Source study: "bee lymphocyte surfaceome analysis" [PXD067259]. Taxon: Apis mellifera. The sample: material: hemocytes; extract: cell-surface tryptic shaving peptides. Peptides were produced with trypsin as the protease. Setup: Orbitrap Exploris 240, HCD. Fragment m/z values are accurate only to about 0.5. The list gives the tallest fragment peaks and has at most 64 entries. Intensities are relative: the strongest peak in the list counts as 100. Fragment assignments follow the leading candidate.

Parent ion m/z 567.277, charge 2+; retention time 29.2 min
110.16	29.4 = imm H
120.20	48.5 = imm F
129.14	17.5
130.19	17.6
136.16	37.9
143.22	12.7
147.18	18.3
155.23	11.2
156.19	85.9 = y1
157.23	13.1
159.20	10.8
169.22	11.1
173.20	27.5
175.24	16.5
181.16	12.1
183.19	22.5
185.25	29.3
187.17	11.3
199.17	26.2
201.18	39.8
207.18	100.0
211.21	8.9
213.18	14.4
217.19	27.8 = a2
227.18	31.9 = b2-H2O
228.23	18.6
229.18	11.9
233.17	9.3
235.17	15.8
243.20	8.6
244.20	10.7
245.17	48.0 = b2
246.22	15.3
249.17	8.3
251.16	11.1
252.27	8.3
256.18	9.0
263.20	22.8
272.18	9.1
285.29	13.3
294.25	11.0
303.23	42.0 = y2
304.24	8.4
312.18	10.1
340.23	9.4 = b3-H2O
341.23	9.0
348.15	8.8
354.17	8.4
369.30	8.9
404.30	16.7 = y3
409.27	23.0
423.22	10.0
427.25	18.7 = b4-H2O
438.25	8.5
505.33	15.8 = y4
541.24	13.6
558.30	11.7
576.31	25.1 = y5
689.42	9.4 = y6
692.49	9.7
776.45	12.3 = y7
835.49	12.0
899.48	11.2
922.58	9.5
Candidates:
- EDLSLATTFH | 0.99
PTMs: none
Molecular formula: C50H76N12O18
Calculated monoisotopic mass: 1132.5401 Da
Intensity explained: 34%
Backbone bonds with an ion: 8 of 9
Protein match: Protein disulfide-isomerase (LOC409911, A0A7M7TFL1)
Residues: 160-169
Stretches of unproven order: E1-D2